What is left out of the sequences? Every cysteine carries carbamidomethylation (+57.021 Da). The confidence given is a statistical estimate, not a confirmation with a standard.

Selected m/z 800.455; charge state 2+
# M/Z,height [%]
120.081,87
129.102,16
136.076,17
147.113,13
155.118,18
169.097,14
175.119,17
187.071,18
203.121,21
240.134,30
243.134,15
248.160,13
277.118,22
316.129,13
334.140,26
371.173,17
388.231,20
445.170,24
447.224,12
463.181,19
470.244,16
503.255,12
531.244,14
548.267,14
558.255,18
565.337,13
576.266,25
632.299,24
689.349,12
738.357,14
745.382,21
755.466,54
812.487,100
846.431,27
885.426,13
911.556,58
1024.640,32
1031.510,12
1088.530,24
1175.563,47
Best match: EGFELLVGPPTVITK (0.99)
Share of listed intensity explained: 60% | Source protein: PBipA, plastid GTPase BipA/TypA (PBipA, D7FV09) | Measured neutral mass: 1598.895 Da
Annotated peaks: y8 = 812.487, imm(F) = 120.081, y9 = 911.556, y7 = 755.466, y10 = 1024.640, b3 = 334.140, b5 = 576.266, b4-H2O = 445.170, int(FE) = 277.118, b4 = 463.181, b2 = 187.071, b5-H2O = 558.255, y1-H2O = 129.102, int(EL) = 243.134, a5 = 548.267, b3-H2O = 316.129, y1 = 147.113, y2 = 248.160, b6 = 689.349, int(GFEL) = 447.224

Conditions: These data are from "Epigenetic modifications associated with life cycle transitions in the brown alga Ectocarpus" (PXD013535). This one is from Ectocarpus siliculosus. Sample conditions: strain: Ec32; material: histones from isolated nuclei; extract: acid-extracted histones, SDS-PAGE gel band, protease digest. Proteins were cut into peptides with trypsin. These are HCD spectra acquired on Q Exactive HF-X.